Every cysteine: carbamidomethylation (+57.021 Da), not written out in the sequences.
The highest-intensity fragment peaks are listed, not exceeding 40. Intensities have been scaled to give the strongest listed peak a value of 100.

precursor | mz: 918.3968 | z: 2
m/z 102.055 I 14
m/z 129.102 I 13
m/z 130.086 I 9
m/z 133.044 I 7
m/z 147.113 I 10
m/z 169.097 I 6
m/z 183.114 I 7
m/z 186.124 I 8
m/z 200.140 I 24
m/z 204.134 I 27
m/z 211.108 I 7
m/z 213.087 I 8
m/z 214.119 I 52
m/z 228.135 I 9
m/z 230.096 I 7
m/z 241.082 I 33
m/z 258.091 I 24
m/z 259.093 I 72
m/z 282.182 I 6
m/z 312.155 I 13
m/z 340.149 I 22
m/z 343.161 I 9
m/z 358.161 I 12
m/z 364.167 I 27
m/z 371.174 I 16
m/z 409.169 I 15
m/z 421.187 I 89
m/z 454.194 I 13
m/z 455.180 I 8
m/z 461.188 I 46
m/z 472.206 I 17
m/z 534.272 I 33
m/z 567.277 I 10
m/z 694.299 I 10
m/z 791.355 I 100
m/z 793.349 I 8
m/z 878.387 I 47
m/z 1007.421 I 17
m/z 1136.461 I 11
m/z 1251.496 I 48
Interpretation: EEVNIDEESPCIGCGK (confidence 99%)
Modifications: only the fixed ones; Calculated monoisotopic mass: 1834.7713 Da; Error: +4.2 ppm; Intensity explained: 87%; Measured neutral mass: 1834.779 Da; Order not shown by the fragments: none
Annotated peaks: 791.355 is y(7) | 421.187 is y(4) | 259.093 is b(2) | 214.119 is VN internal | 1251.496 is y(11) | 878.387 is y(8) | 534.272 is y(5) | 241.082 is b(2)-H2O | 204.134 is y(2) | 364.167 is y(3) | 258.091 is PC internal | 200.140 is NI-CO internal | 340.149 is b(3)-H2O | 1007.421 is y(9) | 472.206 is b(4) | 371.174 is PCI internal | 102.055 is a(1) | 454.194 is b(4)-H2O | 129.102 is y(1)-H2O | 358.161 is b(3) | 1136.461 is y(10) | 567.277 is b(5)-H2O | 147.113 is y(1) | 694.299 is y(6) | 130.086 is y(1)-NH3 | 228.135 is NI internal | 343.161 is EVN internal | 186.124 is y(2)-H2O | 455.180 is b(4)-NH3 | 133.044 is immonium C(cam) | 230.096 is PC-CO internal

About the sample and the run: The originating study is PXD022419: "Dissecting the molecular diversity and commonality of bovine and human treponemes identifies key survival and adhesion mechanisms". The sample: material: cell pellet. Digestion of the proteins employed trypsin. Note that the instrument was Q Exactive.